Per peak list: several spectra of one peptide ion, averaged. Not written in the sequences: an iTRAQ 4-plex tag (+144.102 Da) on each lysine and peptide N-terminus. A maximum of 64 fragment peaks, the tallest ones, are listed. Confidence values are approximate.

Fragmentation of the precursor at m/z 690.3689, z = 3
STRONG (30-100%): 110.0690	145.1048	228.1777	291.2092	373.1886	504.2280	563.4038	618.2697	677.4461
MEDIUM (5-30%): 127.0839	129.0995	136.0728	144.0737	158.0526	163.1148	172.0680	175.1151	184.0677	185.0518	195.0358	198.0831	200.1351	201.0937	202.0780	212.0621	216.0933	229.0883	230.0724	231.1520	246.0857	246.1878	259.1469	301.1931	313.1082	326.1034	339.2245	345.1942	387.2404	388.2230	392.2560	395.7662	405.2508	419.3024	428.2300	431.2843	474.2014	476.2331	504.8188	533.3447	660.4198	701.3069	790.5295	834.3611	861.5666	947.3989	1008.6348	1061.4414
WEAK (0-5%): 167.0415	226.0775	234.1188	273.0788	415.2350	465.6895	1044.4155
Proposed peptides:
1. NNMNTNNNFAINKK: 0.99
PTMs: only the fixed ones
Monoisotopic mass: 2068.0849 Da
Peak annotations:
y1	291.2092
y2	563.4038
y3	677.4461
y3(2+)	339.2245
y4	790.5295
y4(2+)	395.7662
y5	861.5666
y5(2+)	431.2843
y6	1008.6348
y6(2+)	504.8188
b1	259.1469
b2	373.1886
b3	504.2280
b4	618.2697
b7	947.3989
b8	1061.4414
y3-NH3	660.4198
b5-H2O	701.3069
b8-NH3	1044.4155
a1	231.1520
a2	345.1942
a3	476.2331
internal-NT-H2O	198.0831
internal-NN-CO	201.0937
internal-NT	216.0933
internal-NN	229.0883
internal-NM	246.0857
internal-NK	387.2404
cleaved tag	145.1048

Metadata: Sample source (organism): Plasmodium falciparum. Acquired with HCD fragmentation.